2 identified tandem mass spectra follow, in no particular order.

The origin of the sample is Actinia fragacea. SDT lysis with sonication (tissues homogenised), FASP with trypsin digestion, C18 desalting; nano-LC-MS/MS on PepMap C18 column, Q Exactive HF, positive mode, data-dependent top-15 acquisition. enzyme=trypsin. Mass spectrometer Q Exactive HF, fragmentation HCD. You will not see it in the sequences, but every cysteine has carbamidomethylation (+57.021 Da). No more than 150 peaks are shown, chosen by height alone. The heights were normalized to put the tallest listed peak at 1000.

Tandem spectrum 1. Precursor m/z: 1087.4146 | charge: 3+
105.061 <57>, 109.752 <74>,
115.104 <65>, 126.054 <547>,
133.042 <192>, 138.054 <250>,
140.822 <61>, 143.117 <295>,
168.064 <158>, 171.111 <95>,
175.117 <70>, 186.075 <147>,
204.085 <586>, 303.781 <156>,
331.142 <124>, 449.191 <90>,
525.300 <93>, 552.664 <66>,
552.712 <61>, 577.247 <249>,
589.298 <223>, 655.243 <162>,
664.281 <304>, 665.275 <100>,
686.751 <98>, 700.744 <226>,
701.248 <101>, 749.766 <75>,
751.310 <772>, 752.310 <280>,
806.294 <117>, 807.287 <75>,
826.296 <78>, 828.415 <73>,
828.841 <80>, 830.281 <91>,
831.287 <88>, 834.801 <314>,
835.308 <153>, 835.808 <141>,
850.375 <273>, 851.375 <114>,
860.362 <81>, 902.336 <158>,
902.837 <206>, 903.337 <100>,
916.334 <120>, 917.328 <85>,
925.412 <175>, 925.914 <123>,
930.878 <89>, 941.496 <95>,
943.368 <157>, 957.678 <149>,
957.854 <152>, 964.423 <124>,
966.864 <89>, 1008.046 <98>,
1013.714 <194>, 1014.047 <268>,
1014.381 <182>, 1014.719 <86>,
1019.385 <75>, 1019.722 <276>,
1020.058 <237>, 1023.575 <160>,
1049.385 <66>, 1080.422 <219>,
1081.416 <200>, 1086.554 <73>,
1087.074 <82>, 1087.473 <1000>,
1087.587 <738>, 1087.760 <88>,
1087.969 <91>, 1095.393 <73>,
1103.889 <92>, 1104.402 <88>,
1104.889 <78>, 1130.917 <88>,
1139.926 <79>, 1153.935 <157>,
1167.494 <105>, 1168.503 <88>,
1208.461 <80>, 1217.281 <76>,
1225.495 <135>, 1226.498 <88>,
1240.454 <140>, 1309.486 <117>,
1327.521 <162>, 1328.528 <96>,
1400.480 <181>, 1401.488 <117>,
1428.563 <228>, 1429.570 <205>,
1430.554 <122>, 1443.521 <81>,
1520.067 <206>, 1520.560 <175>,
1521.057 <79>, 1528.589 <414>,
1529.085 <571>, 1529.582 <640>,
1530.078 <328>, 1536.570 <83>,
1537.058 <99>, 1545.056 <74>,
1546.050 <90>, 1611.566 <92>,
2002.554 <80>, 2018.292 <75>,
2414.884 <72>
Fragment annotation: 175.117: y1; 449.191: y3; 577.247: y5; 664.281: y6; 751.310: y7; 850.375: y8; 171.111: b2; 331.142: b3; 830.281: b7; 943.368: b8; 1080.422: b9; 1240.454: b10; 1400.480: b11; 700.744: b11^2; 1611.566: b13; 806.294: b13^2; 834.801: b14^2; 916.334: b15^2; 966.864: b16^2; 1153.935: b19^2; 1208.461: y11-H2O; 1428.563: y13-H2O; 1049.385: y18-NH3^2; 826.296: b14-NH3^2; 957.854: b16-H2O^2; 1095.393: b18-H2O^2; 143.117: a2; 138.054: oxonium HexNAc fragment; 168.064: oxonium HexNAc-2H2O; 186.075: oxonium HexNAc-H2O; 204.085: oxonium HexNAc; 1019.722: Y0^3; 133.042: imm C(cam); 701.248: b11^2 13C; 752.310: y7 13C; 831.287: b7 13C; 835.308: b14^2 13C; 835.808: b14^2 13C2; 851.375: y8 13C; 1020.058: Y0^3 13C; 1081.416: b9 13C; 1401.488: b11 13C; 1429.570: y13-H2O 13C
Possible peptides: {"AVCCSDHIHCCPNGYTCDVSSGACNR with O-linked sugar of composition HexNAc1 (+203.079 Da); the site is not settled": "fairly high, 90%"}
Neutral mass: 3259.222 Da

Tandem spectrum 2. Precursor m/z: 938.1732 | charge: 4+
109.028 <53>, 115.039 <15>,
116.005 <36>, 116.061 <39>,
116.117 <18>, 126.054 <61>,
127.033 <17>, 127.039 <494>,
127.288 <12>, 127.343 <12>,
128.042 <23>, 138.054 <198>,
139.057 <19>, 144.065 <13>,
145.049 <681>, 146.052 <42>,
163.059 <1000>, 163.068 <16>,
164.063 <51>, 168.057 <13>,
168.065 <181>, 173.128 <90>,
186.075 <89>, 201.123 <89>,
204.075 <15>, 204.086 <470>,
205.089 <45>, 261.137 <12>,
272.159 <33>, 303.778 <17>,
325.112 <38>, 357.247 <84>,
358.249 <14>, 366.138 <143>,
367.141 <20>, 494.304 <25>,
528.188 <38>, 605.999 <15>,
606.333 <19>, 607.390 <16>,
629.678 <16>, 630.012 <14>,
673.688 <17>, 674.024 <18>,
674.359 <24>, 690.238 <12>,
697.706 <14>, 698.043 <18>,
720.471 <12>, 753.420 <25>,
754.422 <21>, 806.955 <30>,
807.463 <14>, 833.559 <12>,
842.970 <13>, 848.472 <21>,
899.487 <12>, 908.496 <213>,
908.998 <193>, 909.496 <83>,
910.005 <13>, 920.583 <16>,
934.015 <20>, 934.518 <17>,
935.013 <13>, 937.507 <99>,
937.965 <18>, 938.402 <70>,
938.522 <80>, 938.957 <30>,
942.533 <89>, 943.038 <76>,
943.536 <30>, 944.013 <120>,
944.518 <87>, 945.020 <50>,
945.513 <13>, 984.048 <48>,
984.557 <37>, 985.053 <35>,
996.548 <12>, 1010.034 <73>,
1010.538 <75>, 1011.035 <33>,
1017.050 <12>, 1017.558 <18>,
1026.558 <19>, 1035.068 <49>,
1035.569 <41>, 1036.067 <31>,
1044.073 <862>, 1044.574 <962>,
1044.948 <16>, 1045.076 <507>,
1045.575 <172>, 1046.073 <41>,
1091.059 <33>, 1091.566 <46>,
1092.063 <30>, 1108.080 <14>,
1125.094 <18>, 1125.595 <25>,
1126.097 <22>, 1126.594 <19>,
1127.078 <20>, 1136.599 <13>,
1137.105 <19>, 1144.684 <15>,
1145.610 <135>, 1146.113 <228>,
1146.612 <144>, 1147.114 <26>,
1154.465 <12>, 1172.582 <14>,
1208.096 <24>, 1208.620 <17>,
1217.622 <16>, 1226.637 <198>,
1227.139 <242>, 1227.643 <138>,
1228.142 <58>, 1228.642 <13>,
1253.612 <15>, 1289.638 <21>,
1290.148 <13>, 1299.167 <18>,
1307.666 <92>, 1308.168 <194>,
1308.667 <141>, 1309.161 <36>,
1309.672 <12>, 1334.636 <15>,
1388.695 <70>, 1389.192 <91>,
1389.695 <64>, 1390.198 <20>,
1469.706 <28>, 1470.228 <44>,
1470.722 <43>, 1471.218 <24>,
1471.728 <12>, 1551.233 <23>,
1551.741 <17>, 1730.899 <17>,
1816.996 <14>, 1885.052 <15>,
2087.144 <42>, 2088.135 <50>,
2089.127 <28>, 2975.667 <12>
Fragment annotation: 357.247: y3; 494.304: y4; 607.390: y5; 720.471: y6; 833.559: y7; 920.583: y8; 1144.684: y10; 806.955: y15^2; 201.123: b2; 272.159: b3; 173.128: a2; 138.054: oxonium HexNAc fragment; 144.065: oxonium HexNAc fragment; 168.065: oxonium HexNAc-2H2O; 186.075: oxonium HexNAc-H2O; 204.086: oxonium HexNAc; 366.138: oxonium HexHexNAc; 528.188: oxonium Hex2HexNAc; 942.533: Y0^2; 1044.073: Y1^2; 1145.610: Y2^2; 1226.637: Y3^2; 1307.666: Y4^2; 1388.695: Y5^2; 2087.144: Y1; 139.057: oxonium HexNAc fragment 13C; 205.089: oxonium HexNAc 13C; 358.249: y3 13C; 367.141: oxonium HexHexNAc 13C; 807.463: y15^2 13C; 943.038: Y0^2 13C; 943.536: Y0^2 13C2; 1044.574: Y1^2 13C; 1045.076: Y1^2 13C2; 1045.575: Y1^2 13C3; 1146.113: Y2^2 13C; 1146.612: Y2^2 13C2; 1147.114: Y2^2 13C3; 1227.139: Y3^2 13C; 1227.643: Y3^2 13C2; 1228.142: Y3^2 13C3; 1308.168: Y4^2 13C; 1308.667: Y4^2 13C2; 1309.161: Y4^2 13C3; 1389.192: Y5^2 13C; 1389.695: Y5^2 13C2; 1390.198: Y5^2 13C3; 2088.135: Y1 13C; 2089.127: Y1 13C2
Possible peptides: {"SIAPGTNVSHSIILHPLK plus an N-glycan near 1865 Da; its composition is open, taking the precursor as the M+1 isotope peak": "fairly high, 90%"}
Neutral mass: 3748.664 Da